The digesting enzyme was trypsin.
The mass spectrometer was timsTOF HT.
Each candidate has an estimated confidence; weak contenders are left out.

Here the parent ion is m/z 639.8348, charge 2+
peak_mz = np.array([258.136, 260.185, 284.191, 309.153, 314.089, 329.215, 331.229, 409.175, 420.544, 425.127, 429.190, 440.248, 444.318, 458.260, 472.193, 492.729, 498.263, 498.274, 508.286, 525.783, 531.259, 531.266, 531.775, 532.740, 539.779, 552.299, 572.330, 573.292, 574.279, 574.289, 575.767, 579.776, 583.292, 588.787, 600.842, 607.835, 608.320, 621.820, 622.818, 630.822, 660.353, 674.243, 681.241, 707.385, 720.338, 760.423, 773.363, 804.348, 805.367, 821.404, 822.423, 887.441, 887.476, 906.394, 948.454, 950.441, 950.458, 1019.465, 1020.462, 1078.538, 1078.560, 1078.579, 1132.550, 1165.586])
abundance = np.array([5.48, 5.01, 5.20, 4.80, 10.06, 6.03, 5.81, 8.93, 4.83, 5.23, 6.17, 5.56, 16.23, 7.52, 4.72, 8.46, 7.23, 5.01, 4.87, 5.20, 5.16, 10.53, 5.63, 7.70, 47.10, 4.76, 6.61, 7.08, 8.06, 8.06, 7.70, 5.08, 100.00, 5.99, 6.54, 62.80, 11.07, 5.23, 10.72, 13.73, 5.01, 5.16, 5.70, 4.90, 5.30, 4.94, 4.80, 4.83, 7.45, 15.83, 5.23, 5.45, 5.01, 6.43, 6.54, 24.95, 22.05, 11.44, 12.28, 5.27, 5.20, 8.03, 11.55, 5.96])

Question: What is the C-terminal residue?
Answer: Lysine (K).

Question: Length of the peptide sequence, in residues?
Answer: Residue count: 11.

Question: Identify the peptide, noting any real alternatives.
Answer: ISKEDM[Oxidation]DLAIK [confident]

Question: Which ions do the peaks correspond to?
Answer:
m/z 331.229: y3
m/z 444.318: y4
m/z 821.404: y7
m/z 950.458: y8
m/z 1078.538: y9
m/z 539.779: y9^2
m/z 1165.586: y10
m/z 583.292: y10^2
m/z 329.215: b3
m/z 458.260: b4
m/z 573.292: b5
m/z 1019.465: b9
m/z 1132.550: b10
m/z 531.266: y9-NH3^2
m/z 574.289: y10-H2O^2
m/z 440.248: b4-H2O
m/z 409.175: b7-H2O^2
m/z 607.835: prec-CH4SO^2
m/z 630.822: prec-H2O^2
m/z 1020.462: b9 isotope

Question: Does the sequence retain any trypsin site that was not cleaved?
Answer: Yes, 1; the enzyme did not cut after K3.

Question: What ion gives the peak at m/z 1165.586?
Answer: m/z 1165.586, ion y10, the last 10 residues (SKEDMDLAIK), charge 1+.

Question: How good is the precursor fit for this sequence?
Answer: That is an error of +1.0 ppm, since the calculated m/z is 639.8341.